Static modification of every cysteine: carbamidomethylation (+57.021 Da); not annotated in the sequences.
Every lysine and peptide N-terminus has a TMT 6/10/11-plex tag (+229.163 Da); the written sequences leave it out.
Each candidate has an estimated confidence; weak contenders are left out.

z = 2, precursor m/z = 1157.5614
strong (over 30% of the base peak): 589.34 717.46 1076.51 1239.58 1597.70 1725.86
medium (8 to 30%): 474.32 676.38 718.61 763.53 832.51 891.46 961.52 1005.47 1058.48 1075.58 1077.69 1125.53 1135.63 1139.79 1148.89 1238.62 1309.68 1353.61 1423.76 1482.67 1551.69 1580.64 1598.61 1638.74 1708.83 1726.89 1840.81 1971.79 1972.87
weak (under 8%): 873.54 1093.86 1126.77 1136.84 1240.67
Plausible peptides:
1) IMDSSQNAYNEDTSALVAR [99%]
Theoretical neutral mass: 2313.1110 Da
Precursor error: -1.2 ppm
Bond coverage: 12 of 18
Source protein: DNA replication complex GINS protein PSF3 (GINS3, Q9BRX5)
Protein's organism: Homo sapiens
Measured neutral mass: 2313.108 Da
Order taken from the database: T13-R19
Identified fragments: 474.32 [b2] | 589.34 [b3] | 676.38 [b4] | 717.46 [y7] | 718.61 [y7 M+1] | 763.53 [b5] | 832.51 [y8] | 873.54 [b6-H2O] | 891.46 [b6] | 961.52 [y9] | 1005.47 [b7] | 1058.48 [b8-H2O or y10-NH3] | 1075.58 [y10] | 1076.51 [b8] | 1077.69 [b8 M+1] | 1148.89 [precursor-H2O++] | 1238.62 [y11] | 1239.58 [b9] | 1240.67 [b9 M+1] | 1309.68 [y12] | 1353.61 [b10] | 1423.76 [y13] | 1482.67 [b11] | 1551.69 [y14] | 1580.64 [b12-NH3] | 1597.70 [b12] | 1598.61 [b12 M+1] | 1638.74 [y15] | 1708.83 [y16-NH3] | 1725.86 [y16] | 1726.89 [y16 M+1] | 1840.81 [y17] | 1971.79 [y18] | 1972.87 [y18 M+1]

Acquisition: Biological source: Homo sapiens. Recorded for this sample: fraction: 17. Protein cleavage by trypsin. The fragmentation method was CID, and the measurements were made on Orbitrap Fusion Lumos. Fragments were measured at unit resolution, so match them within 0.5 m/z.